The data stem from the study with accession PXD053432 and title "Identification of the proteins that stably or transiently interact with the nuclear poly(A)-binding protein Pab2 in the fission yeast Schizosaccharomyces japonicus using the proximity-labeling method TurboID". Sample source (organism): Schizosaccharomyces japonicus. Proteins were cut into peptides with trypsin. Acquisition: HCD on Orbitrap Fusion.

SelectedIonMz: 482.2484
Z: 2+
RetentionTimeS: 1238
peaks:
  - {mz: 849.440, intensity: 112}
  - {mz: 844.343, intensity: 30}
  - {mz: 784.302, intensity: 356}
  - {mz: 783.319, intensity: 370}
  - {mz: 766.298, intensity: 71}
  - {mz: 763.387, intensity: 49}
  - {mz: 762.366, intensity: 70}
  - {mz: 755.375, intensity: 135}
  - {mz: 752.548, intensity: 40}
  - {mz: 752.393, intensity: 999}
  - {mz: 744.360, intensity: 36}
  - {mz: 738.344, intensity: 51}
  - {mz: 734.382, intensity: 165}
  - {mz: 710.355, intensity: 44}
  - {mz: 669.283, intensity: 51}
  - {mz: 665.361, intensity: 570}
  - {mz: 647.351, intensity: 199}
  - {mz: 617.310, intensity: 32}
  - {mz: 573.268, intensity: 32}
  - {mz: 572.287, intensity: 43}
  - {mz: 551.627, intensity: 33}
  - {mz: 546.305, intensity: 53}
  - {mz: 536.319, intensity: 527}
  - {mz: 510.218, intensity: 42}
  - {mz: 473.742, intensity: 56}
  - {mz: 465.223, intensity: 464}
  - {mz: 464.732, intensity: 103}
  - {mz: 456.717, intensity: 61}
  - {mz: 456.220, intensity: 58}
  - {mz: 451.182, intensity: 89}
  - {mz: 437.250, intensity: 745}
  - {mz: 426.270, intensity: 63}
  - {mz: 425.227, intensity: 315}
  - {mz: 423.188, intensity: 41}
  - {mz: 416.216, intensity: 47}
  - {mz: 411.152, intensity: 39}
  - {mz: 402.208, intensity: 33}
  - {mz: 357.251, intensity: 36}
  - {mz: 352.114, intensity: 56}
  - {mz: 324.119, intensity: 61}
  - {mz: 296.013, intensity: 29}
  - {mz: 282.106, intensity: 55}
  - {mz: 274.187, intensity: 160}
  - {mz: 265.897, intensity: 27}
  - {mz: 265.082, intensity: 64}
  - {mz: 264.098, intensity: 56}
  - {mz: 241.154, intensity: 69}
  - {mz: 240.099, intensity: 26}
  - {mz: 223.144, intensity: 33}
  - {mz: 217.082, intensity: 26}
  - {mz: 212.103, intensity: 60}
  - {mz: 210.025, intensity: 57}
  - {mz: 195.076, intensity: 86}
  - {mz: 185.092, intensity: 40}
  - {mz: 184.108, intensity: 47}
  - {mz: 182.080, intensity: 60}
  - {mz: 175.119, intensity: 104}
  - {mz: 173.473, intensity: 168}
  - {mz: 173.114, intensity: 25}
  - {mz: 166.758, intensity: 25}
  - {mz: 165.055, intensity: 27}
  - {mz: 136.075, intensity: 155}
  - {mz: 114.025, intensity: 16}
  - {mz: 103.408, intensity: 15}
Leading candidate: NPSEVYVR (high)
Formula: C42H66N12O14; Calculated mass: 962.4821 Da; Intensity explained: 57%; Bond coverage: 7 of 7; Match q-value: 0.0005; From protein: ATP-dependent 6-phosphofructokinase (pfk1, B6JW37); Observed mass: 962.482 Da; Order not shown by the fragments: none
Identified fragments: 175.119 = y(1); 274.187 = y(2); 437.250 = y(3); 536.319 = y(4); 665.361 = y(5); 752.393 = y(6); 849.440 = y(7); 425.227 = y(7)++; 212.103 = b(2); 647.351 = y(5)-H2O; 734.382 = y(6)-H2O; 195.076 = b(2)-NH3; 282.106 = b(3)-NH3; 411.152 = b(4)-NH3; 510.218 = b(5)-NH3; 184.108 = a(2); 185.092 = internal PS; 217.082 = internal SE; 136.075 = imm(Y)